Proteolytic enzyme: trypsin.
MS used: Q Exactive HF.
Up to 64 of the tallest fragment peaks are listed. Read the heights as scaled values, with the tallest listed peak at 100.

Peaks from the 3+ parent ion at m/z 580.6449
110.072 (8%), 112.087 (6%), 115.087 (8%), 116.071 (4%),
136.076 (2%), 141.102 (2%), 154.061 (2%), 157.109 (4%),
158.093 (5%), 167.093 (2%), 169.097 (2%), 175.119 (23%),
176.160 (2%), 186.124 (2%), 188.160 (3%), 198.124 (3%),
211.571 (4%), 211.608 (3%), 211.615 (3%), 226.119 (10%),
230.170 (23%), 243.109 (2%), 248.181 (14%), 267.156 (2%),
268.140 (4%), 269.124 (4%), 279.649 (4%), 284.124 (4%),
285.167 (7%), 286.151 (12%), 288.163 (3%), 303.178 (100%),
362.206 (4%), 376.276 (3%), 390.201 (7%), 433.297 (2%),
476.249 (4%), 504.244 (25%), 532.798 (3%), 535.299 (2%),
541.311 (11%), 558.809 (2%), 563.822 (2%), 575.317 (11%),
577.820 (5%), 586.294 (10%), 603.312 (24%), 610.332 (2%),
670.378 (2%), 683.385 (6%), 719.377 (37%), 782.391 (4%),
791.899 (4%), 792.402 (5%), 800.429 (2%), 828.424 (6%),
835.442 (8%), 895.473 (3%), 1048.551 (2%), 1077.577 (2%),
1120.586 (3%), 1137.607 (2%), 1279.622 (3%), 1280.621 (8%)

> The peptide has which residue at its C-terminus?
R, that is, arginine.

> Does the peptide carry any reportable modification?
Yes, the following: a TMT 6/10/11-plex tag on the N-terminus and carbamidomethylation on C1.

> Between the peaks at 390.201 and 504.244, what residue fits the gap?
The residue mass of asparagine (N) is 114.043, which matches the gap of 114.043.

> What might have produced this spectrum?
1. [TMT6plex]-C[Carbamidomethyl]NVPQLGRPADQR 99%

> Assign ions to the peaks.
112.09 = imm(R-NH3) | 141.10 = internal PA-CO | 157.11 = y1-H2O | 158.09 = y1-NH3 | 169.10 = internal PA | 175.12 = y1 | 198.12 = internal PQ-CO | 226.12 = internal PQ | 230.17 = intact tag | 284.12 = internal PAD | 285.17 = y2-H2O | 286.15 = y2-NH3 | 303.18 = y2 | 362.21 = a1 | 390.20 = b1 | 476.25 = a2 | 504.24 = b2 | 575.32 = a3 | 577.82 = b8 2+ | 586.29 = y5 | 603.31 = b3 | 610.33 = y11-NH3 2+ | 719.38 = b11 2+ | 782.39 = y7-NH3 | 800.43 = a5 | 828.42 = b5 | 895.47 = y8-NH3 | 1120.59 = y10-NH3 | 1137.61 = y10

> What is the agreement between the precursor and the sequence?
The deviation from the calculated m/z of 580.6439 is +1.7 ppm.

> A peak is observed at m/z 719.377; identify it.
At m/z 719.377: b11 2+, corresponding to the first 11 residues (CNVPQLGRPAD), charge 2+.